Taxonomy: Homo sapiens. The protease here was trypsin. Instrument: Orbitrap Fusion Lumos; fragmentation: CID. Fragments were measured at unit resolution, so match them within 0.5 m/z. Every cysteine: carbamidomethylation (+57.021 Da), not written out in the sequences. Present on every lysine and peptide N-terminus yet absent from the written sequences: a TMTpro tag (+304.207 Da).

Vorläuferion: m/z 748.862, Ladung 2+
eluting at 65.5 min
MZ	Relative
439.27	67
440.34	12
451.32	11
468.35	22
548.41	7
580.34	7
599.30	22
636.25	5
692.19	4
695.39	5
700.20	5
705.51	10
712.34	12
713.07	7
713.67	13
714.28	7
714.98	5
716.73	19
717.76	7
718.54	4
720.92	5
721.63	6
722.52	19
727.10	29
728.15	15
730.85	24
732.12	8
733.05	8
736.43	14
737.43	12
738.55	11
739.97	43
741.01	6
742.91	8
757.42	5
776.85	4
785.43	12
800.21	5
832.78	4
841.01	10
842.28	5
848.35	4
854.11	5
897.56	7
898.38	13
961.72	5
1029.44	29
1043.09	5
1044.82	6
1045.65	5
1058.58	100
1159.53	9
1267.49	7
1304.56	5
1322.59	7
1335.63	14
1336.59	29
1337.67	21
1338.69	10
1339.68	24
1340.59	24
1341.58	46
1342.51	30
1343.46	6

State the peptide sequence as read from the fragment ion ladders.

The precursor m/z of 748.862 at charge 2+ translates to a neutral mass of 1495.709 Da.

y-ion ladder, read starting at the C-terminus, from H2O plus a proton (19.018):
y(n) 439.27: +420.25 = a gap of unknown composition
y(n) 712.34: +273.07 = a gap that could be C(+57.02) + L/I, or S + W
y(n) 898.38: +186.04 = W
y(n) 1029.44: +131.06 = M
Taking the last y ion from MH+ leaves 467.28 = Y with the terminal +304.21

Starting from a proton (1.007), the b series reads from the N-terminus:
b1 468.35: +467.34 = Y with the terminal +304.21
b2 599.30: +130.95 = M
b3 785.43: +186.13 = W
b(n) 1058.58: +273.15 = a gap that could be C(+57.02) + L/I, or S + W
b(n) 1159.53: +100.95 = T
b(n) 1322.59: +163.06 = Y
Subtract the last b ion from the whole peptide (MH+, less water): 156.12 = R

Combined: YMW[273.15]TYR. These steps give only the mass of each gap.

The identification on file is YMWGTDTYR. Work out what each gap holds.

GTD accounts for the 273.15 gap (calc. 273.096).
Total: 1495.709 Da calculated, 1495.709 Da from the precursor.

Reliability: high
Fragment annotation: 439.27: y3, 712.34: y6, 898.38: y7, 1029.44: y8, 468.35: b1, 599.30: b2, 785.43: b3, 1058.58: b6, 1159.53: b7, 1322.59: b8, 695.39: y6-NH3, 1304.56: b8-H2O, 757.42: a3, 739.97: parent-H2O^2+